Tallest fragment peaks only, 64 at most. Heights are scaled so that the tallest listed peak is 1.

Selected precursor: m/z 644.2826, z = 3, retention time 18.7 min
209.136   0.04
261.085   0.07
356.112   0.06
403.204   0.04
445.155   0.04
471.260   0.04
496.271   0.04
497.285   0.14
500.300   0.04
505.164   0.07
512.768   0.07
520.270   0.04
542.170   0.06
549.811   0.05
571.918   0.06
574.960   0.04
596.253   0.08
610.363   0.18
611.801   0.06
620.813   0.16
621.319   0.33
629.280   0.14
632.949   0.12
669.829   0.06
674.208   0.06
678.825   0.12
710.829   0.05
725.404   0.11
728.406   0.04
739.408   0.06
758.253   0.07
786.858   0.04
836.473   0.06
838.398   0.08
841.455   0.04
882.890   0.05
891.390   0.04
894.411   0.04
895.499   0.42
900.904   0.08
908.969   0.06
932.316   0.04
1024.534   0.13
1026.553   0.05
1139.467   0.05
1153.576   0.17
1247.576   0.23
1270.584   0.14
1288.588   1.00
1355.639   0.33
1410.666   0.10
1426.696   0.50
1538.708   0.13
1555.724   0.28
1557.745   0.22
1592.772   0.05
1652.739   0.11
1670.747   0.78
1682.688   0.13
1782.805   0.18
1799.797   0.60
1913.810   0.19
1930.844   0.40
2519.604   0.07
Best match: MEDEADSEEGLDLKGGHV - almost certain, 99%
Chemical formula: C78H123N21O34S | Intensity explained: 51% | Bond coverage: 12 of 17 | Cleavage: one end was not made by the enzyme
Peak assignments: int. EDEA 445.16; y5 497.29; b4 505.16; y10++ 512.77; y6 610.36; y12-H2O++ 611.80; y12++ 620.81; y7 725.40; y17-H2O++ 891.39; y9 895.50; y10 1024.53; y11 1153.58; y13 1355.64; y14 1426.70; y15-NH3 1538.71; y15 1555.72; y16-H2O 1652.74; y16 1670.75; y17 1799.80; precursor 1930.84

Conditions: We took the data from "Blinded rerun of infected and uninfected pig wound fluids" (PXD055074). The sample derives from Sus scrofa domesticus. Sample conditions: material: wound fluid from dressing; time: 24 hours post infection (day 1); extract: endogenous peptides (30 kDa filtrate). Proteolysis was carried out with trypsin. Mass spectrometer: timsTOF HT.